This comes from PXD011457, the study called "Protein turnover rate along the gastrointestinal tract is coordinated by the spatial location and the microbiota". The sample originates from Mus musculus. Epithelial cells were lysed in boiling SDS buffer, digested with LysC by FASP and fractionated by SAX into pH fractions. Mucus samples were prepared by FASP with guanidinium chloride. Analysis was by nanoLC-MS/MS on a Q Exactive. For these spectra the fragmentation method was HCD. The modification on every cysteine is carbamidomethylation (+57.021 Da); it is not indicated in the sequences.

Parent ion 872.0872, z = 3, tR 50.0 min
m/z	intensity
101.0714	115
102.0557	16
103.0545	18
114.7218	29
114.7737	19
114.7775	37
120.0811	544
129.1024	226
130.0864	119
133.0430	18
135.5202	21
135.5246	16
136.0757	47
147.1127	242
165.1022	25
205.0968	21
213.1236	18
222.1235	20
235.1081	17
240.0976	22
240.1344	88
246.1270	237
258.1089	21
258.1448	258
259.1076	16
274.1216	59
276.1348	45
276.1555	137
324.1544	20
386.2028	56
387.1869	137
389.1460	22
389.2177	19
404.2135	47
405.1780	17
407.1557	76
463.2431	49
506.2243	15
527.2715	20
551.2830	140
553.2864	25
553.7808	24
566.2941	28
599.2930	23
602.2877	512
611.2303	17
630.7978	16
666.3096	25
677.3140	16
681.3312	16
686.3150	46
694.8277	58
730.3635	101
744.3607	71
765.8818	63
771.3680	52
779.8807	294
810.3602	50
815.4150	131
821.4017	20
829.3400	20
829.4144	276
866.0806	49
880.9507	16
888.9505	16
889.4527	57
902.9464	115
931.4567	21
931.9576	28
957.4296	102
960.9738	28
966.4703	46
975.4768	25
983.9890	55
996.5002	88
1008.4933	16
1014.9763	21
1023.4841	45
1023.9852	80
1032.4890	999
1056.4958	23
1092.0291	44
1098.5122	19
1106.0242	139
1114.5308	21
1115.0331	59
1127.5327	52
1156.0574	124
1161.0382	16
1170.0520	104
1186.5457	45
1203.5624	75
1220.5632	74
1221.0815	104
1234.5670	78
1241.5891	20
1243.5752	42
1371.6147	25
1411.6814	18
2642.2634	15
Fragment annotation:
| m/z | ion |
|---|---|
| 147.1127 | y1 |
| 276.1555 | y2 |
| 404.2135 | y3 |
| 551.2830 | y4 |
| 666.3096 | y5 |
| 810.3602 | y7 |
| 957.4296 | y8 |
| 1056.4958 | y9 |
| 1127.5327 | y10 |
| 1411.6814 | y13 |
| 274.1216 | b2 |
| 527.2715 | b4 |
| 463.2431 | b7 2+ |
| 1203.5624 | b9 |
| 602.2877 | b9 2+ |
| 630.7978 | b10 2+ |
| 694.8277 | b11 2+ |
| 744.3607 | b12 2+ |
| 779.8807 | b13 2+ |
| 829.4144 | b14 2+ |
| 902.9464 | b15 2+ |
| 931.4567 | b16 2+ |
| 1032.4890 | b18 2+ |
| 1106.0242 | b19 2+ |
| 1170.0520 | b20 2+ |
| 1234.5670 | b21 2+ |
| 129.1024 | y1-H2O |
| 130.0864 | y1-NH3 |
| 258.1448 | y2-H2O |
| 386.2028 | y3-H2O |
| 387.1869 | y3-NH3 |
| 1186.5457 | b9-NH3 |
| 1371.6147 | b11-NH3 |
| 686.3150 | b11-NH3 2+ |
| 771.3680 | b13-NH3 2+ |
| 966.4703 | b17-NH3 2+ |
| 1023.4841 | b18-H2O 2+ |
| 1023.9852 | b18-NH3 2+ |
| 1161.0382 | b20-H2O 2+ |
| 133.0430 | a1 |
| 246.1270 | a2 |
| 866.0806 | prec-H2O 3+ |
| 205.0968 | FG internal |
| 240.0976 | QE-H2O internal |
| 258.1089 | QE internal |
| 276.1348 | FQ internal |
| 405.1780 | FQE internal |
| 407.1557 | FGSD internal |
| 101.0714 | imm Q |
| 102.0557 | imm E |
| 120.0811 | imm F |
| 136.0757 | imm Y |
| 931.9576 | b16 2+ 13C |
Peptide: CLPRQNRYDGQVAVFGSDFQEK - 0.99
Calculated mass: 2613.2394 Da; Share of listed intensity explained: 78%; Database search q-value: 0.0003; Organism: Mus musculus; Order taken from the database: C1-L2, P3-R4, Q5-R7, Y8-D9